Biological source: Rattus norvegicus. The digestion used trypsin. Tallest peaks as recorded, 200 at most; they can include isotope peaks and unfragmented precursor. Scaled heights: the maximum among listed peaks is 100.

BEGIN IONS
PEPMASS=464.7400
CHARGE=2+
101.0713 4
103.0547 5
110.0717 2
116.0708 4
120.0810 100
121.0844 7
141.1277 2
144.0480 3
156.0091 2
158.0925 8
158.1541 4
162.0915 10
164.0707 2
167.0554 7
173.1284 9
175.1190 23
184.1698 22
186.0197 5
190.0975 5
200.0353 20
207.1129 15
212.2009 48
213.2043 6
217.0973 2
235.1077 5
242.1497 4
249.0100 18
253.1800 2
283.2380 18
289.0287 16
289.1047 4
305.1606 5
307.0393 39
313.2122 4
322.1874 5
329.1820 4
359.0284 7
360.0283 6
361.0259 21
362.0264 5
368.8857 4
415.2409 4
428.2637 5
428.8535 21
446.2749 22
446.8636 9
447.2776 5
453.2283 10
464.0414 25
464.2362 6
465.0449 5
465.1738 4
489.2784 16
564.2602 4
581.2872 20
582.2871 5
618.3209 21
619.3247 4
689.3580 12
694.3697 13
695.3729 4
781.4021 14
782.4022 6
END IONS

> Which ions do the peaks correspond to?
175.1190 y(1)+, 322.1874 y(2)+, 453.2283 y(3)+, 581.2872 y(4)+, 694.3697 y(5)+, 781.4021 y(6)+, 235.1077 b(2)+, 158.0925 y(1)-NH3+, 305.1606 y(2)-NH3+, 564.2602 y(4)-NH3+, 217.0973 b(2)-H2O+, 207.1129 a(2)+, 329.1820 int. SIQ, 101.0713 immonium Q, 120.0810 immonium F, 121.0844 immonium F M+1, 582.2871 y(4)+ M+1, 695.3729 y(5)+ M+1, 782.4022 y(6)+ M+1

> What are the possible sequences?
1) FSIQMFR (confident)

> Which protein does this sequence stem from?
Uromodulin (Umod, P27590), residues 551 to 557.

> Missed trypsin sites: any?
Missed sites: 0.

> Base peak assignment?
The identity of the m/z 120.0810 peak is immonium F: the immonium ion of phenylalanine.